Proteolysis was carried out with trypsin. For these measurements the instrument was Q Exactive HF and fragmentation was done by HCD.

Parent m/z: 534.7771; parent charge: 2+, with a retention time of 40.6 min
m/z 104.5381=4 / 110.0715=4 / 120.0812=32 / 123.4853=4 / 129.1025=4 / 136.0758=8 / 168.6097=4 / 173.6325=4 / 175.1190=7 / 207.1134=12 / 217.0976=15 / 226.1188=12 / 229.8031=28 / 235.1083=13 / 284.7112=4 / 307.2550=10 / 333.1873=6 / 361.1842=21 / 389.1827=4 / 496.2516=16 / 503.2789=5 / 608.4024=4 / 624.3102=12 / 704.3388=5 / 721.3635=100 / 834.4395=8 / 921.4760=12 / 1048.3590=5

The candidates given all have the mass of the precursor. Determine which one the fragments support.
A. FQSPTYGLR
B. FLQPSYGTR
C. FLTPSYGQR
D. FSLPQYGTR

Candidate D, FSLPQYGTR. Matches (b and y ions) = 2 for A, 4 for B, 2 for C and 9 for D.

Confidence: near certain, 99%
Ions assigned: 175.1190 [y1], 333.1873 [y3], 496.2516 [y4], 624.3102 [y5], 721.3635 [y6], 361.1842 [y6^2+], 834.4395 [y7], 921.4760 [y8], 235.1083 [b2], 704.3388 [y6-NH3], 217.0976 [b2-H2O], 207.1134 [a2], 226.1188 [internal PQ], 389.1827 [internal PQY], 120.0812 [F immonium], 136.0758 [Y immonium]